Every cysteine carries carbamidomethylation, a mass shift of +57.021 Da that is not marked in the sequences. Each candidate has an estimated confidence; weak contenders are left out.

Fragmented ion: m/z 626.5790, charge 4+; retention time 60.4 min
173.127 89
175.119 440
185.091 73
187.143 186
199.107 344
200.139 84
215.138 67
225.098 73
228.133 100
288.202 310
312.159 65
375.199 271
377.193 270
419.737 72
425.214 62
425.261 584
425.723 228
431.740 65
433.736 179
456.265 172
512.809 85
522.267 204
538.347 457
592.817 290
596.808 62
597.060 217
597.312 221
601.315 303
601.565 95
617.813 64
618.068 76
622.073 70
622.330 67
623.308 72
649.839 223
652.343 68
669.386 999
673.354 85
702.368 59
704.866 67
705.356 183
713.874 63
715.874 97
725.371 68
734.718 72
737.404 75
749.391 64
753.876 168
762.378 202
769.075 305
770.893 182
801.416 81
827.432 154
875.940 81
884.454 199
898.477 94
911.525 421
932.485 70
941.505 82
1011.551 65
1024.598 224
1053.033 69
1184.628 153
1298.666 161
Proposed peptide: TPSLSHLNLNQNCLK[+114.0429]MLHIR (confident)
PTMs: a diglycine remnant of ubiquitin on K15; Formula: C106H179N35O31S2; Theoretical neutral mass: 2502.2948 Da; Precursor error: -3.1 ppm; Intensity explained: 75%; From protein: Transforming growth factor beta activator LRRC33 (Nrros, Q8BMT4); Precursor neutral mass: 2502.287 Da
Peak assignments: {"y(1)": 175.119, "internal PS": 185.091, "b(2)": 199.107, "internal LN-CO": 200.139, "internal SH": 225.098, "internal LN": 228.133, "y(2)": 288.202, "b(6)^2+": 312.159, "internal SLSH": 425.214, "y(3)": 425.261, "b(8)^2+": 425.723, "y(6)^2+": 456.265, "y(7)^2+": 512.809, "internal PSLSH": 522.267, "y(4)": 538.347, "y(8)^2+": 592.817, "y(19)^4+": 601.315, "y(19)^4+ iso1": 601.565, "parent-H2O^4+": 622.073, "parent-NH3^4+": 622.330, "b(6)": 623.308, "y(9)^2+": 649.839, "y(5)": 669.386, "y(15)^3+": 673.354, "y(16)^3+": 702.368, "y(10)-NH3^2+": 705.356, "y(10)^2+": 713.874, "y(11)-NH3^2+": 762.378, "y(18)^3+": 769.075, "y(11)^2+": 770.893, "y(19)^3+": 801.416, "y(12)^2+": 827.432, "y(13)-NH3^2+": 875.940, "y(13)^2+": 884.454, "y(6)": 911.525, "y(14)-NH3^2+": 932.485, "y(7)": 1024.598, "y(16)^2+": 1053.033, "y(8)": 1184.628, "y(9)": 1298.666}

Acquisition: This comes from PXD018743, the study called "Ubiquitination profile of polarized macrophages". The sample was prepared from Mus musculus. Conditions of this sample: material: macrophages; treatment: interleukin-4; extract: K-ε-GG ubiquitin remnant peptide enrichment. Cleavage enzyme: trypsin. Instrument = Q Exactive; fragmentation = HCD.